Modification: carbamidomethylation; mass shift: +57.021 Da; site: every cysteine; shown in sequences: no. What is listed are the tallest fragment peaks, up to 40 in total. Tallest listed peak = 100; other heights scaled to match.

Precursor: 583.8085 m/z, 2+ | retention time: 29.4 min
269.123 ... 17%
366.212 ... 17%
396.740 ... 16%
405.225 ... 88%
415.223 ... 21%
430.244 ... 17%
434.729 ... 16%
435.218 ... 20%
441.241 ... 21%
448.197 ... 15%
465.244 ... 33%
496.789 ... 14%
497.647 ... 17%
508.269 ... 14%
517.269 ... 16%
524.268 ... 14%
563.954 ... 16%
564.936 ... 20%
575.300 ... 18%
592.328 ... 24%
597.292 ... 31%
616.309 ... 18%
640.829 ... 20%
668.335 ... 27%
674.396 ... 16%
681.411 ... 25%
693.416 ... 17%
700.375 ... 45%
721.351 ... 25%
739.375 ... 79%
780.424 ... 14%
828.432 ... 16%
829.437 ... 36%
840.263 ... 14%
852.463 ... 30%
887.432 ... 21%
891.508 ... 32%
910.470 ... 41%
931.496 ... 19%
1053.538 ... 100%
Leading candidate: LGGSIAAHLAGAE - 0.90; or LGGSLAAHLAGAE - 0.10
The sequence fits with Ile and with Leu.
Monoisotopic mass: 1165.6091 Da
Error: -5.7 ppm
Intensity explained: 32%
Protein match: Dihydropteroate synthase (CCNA_03332, A0A0H3CCU6)
Taxon: Caulobacter vibrioides
Peptide ends: one end was not made by the enzyme
Stretches of unproven order: G2-S4, H8-A10, G11-E13
Fragment annotation, assuming the first: 575.300 [precursor-NH3++]; 597.292 [y6]; 668.335 [y7]; 721.351 [y8-H2O]; 739.375 [y8]; 852.463 [y9]; 891.508 [b10]; 1053.538 [y12]

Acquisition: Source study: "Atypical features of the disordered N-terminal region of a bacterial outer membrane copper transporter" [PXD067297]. The specimen is from Caulobacter vibrioides NA1000. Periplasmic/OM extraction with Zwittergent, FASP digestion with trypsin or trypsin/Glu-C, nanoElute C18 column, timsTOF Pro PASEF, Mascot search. Sample details: strain: NA1000; medium: PYE. Digested with trypsin. The spectra were recorded on timsTOF Pro.